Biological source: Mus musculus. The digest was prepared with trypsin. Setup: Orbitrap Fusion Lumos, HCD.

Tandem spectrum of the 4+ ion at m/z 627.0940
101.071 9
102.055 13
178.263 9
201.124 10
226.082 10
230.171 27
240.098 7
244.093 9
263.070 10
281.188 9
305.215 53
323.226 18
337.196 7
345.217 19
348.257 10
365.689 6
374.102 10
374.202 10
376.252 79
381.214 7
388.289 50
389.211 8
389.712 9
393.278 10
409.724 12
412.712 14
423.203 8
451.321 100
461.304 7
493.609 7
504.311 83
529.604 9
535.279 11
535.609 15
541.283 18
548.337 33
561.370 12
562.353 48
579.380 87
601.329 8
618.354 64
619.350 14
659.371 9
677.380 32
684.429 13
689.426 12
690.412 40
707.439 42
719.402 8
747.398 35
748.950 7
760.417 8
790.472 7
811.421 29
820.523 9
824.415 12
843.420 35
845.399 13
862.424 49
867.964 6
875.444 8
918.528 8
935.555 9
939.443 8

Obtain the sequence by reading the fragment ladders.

For the precursor at m/z 627.0940 in charge state 4+, the neutral mass is 2504.347 Da.

With water plus a proton (19.018) as the starting point, the y ladder from the C-terminus reads:
y1 451.321: +432.303 = K(+304.21)
y2 579.380: +128.059 = Q
y3 707.439: +128.059 = Q
y4 820.523: +113.084 = L/I
y5 935.555: +115.032 = D
Difference between MH+ and the last y ion: 1569.80 = a stretch that the mass alone does not identify

b fragments, read from the N-terminus, starting with one proton (1.007):
b1 376.252: +375.245 = A with the terminal +304.21
b2 504.311: +128.059 = Q
b3 618.354: +114.043 = N
b4 747.398: +129.044 = E
b5 862.424: +115.026 = D

Between the cleavages of b 862.424 and y 935.555, by the precursor mass: 708.38 = a stretch that the mass alone does not identify

So far the sequence reads [+304.2071]-AQNED<gap 708.38>DLQQK[+304.2071], with masses in place of the unread parts. Any L could be I.

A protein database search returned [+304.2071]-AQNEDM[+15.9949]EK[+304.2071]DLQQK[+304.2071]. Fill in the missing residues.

708.38: M[+15.9949]EK[+304.2071], 708.380 by calculation
Peptide mass: 2504.336 Da (calculated).

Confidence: very high
Ions assigned: 451.321 -> y1, 579.380 -> y2, 504.311 -> b2, 376.252 -> b1, 618.354 -> b3, 305.215 -> intact tag, 862.424 -> b5, 562.353 -> y2-NH3, 707.439 -> y3, 690.412 -> y3-NH3, 747.398 -> b4, 843.420 -> b9^2+, 548.337 -> int(K[+304.2071]D), 677.380 -> int(EK[+304.2071]D), 845.399 -> b5-NH3, 102.055 -> immonium E, 684.429 -> y6^2+, 561.370 -> y2-H2O, 824.415 -> int(DM[+15.9949]EK[+304.2071]), 689.426 -> y3-H2O, 226.082 -> int(NE-H2O), 263.070 -> int(DM[+15.9949]), 348.257 -> a1, 820.523 -> y4, 659.371 -> int(EK[+304.2071]D-H2O), 244.093 -> int(NE), 101.071 -> immonium Q, 935.555 -> y5, 719.402 -> a4, 918.528 -> y5-NH3, 601.329 -> b3-NH3, 748.950 -> y7^2+